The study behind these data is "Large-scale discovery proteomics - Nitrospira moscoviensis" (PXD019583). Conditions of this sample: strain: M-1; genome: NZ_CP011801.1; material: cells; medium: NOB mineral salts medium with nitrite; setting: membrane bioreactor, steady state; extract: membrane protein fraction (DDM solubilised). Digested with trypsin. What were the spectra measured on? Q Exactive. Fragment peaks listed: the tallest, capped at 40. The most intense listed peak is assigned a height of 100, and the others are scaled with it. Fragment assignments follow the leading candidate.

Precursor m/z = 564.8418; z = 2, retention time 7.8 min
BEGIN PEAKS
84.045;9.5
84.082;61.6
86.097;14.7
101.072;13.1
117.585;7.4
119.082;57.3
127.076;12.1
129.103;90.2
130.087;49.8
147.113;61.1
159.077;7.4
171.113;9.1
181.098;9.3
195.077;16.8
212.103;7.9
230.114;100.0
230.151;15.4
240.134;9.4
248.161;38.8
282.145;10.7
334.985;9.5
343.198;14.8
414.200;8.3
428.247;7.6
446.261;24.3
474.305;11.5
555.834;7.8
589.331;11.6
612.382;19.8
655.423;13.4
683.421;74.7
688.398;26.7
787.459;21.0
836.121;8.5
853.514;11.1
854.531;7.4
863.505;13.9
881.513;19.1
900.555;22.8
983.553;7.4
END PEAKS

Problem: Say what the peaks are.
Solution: 84.082 is imm(K-NH3); 129.103 is y1-H2O; 130.087 is y1-NH3; 147.113 is y1; 159.077 is b2; 230.151 is y2-H2O; 248.161 is y2; 428.247 is y4-H2O; 446.261 is y4; 555.834 is prec-H2O(2+); 612.382 is b6; 655.423 is a7; 683.421 is b7; 863.505 is b9-H2O; 881.513 is b9

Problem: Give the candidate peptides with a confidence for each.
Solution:
- TGRVVVAPTTK, 0.99

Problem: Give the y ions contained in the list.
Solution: y1, y2 and y4.